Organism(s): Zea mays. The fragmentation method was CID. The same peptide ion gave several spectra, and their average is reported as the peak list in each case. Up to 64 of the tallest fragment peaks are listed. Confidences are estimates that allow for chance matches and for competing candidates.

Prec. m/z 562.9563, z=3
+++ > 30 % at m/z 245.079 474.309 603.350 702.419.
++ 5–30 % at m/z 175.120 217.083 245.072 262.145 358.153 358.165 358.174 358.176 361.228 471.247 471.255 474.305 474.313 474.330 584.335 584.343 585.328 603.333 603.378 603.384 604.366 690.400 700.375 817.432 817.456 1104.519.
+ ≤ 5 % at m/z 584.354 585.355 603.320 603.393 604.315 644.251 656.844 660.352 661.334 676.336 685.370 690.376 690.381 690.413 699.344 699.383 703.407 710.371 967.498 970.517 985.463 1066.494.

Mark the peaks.
y1 175.12 | y3 361.23 | y4 474.31 | y5 603.35 | y6 702.42 | y7 817.43 | b2 245.08 | b3 358.17 | b4 471.25 | b5 584.34 | b6 699.34 | b9 985.46 | y5-H2O 585.33 | y9-H2O 970.52 | y12-NH3^2+ 656.84 | b10-H2O 1066.49 | a2 217.08

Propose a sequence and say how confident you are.
DELILDGNDVELVSR, probability 99%

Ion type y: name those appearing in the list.
y1, y3, y4, y5, y6 and y7.

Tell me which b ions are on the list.
b2, b3, b4, b5, b6 and b9.

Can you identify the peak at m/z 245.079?
m/z 245.079 corresponds to b2, i.e. the first 2 residues (DE), charge 1+.